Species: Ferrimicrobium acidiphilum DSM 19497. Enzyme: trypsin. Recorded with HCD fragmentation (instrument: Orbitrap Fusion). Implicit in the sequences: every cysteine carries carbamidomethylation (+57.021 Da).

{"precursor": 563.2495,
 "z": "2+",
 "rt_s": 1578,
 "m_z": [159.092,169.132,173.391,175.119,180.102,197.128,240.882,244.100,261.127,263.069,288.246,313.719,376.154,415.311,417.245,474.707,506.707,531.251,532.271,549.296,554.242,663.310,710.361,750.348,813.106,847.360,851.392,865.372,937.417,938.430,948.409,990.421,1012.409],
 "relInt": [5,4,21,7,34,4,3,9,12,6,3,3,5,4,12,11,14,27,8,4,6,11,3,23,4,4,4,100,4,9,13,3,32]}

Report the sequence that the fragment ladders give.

Precursor neutral mass is 1124.484 Da (m/z 563.2495, charge state 2+).

y ladder as read from the C-terminus, with water plus a proton (19.018) as the base:
y1 175.119: +156.101 = R
y3 417.245: +242.126 = maybe E + L/I, or K + N; order not shown
y4 532.271: +115.026 = D
y5 663.310: +131.039 = M
y6 750.348: +87.038 = S
y7 865.372: +115.024 = D
y8 1012.409: +147.037 = M(+15.99)
The last y ion falls 113.08 short of MH+, which corresponds to L/I

The b-ion series, read from the N-terminus, with a start of 1.007 (one proton):
b2 261.127: +260.120 = maybe L/I + M(+15.99), or P + Y; order not shown
b3 376.154: +115.027 = D

Partial sequence: LM(ox)DSMD[242.126 Da]R. Each L may be isoleucine.

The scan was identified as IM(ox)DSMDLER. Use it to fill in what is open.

Gap 242.126 -> LE (242.127)
The whole peptide comes to 1124.484 Da, against 1124.484 measured.

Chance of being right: 99%
Annotation:
y1+ 175.12
y3+ 417.25
y4+ 532.27
y5+ 663.31
y6+ 750.35
y7+ 865.37
y8+ 1012.41
y8++ 506.71
b2+ 261.13
b3+ 376.15
y7-H2O+ 847.36
y8-CH4SO+ 948.41
y8-CH4SO++ 474.71
b2-CH4SO+ 197.13
precursor-CH4SO++ 531.25
precursor-H2O++ 554.24
internal M(ox)D 263.07